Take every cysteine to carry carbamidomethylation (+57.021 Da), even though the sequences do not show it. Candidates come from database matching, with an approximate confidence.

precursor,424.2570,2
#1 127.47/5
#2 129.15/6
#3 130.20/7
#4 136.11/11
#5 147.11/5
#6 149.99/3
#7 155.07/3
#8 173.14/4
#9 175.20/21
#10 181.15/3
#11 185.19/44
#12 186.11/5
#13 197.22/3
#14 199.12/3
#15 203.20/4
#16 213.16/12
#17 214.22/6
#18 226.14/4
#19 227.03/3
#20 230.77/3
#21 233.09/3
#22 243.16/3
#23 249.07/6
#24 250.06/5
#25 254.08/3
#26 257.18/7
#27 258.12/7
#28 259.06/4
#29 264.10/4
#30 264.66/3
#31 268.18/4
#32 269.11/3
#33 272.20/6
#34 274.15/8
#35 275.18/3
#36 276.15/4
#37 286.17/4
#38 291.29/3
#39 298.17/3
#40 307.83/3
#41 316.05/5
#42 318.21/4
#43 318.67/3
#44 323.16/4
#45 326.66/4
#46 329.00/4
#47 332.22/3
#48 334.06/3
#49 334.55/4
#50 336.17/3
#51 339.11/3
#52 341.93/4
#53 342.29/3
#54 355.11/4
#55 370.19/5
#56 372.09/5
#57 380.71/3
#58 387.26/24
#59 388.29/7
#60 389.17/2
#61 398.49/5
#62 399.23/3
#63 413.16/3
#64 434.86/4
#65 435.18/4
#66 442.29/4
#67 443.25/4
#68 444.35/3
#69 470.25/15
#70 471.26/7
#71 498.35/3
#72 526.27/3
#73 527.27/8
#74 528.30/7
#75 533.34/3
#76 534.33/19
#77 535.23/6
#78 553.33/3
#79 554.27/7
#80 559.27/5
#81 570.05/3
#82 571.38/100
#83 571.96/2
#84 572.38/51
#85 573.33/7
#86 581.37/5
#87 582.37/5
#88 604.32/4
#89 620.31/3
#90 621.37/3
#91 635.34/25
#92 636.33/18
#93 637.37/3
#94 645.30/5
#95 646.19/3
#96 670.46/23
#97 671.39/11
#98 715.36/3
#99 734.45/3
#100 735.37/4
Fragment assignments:
y1 +R: 175.20
y2 +V: 274.15
y3 +I: 387.26
y4 +M[Oxidation]: 534.33
y5 +T: 635.34
y6 +V: 734.45
b2 +LV: 213.16
a2: 185.19
a3: 286.17
y3+i: 388.29
y4+i: 535.23
Candidate sequences:
1. LVTM[Oxidation]IVR	secure, 99%
Theoretical neutral mass: 846.4997 Da | Precursor mass error: -0.3 ppm | Backbone bonds with an ion: 6 of 6 | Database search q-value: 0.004 | Residues whose order the peaks leave open: none

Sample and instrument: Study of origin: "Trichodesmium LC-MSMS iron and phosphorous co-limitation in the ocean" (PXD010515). The sample analysed here came from Trichodesmium erythraeum IMS101. The sample: strain: IMS101. Proteolysis: trypsin. Source instrument: Orbitrap Fusion. Fragments were measured at unit resolution, so match them within 0.5 m/z.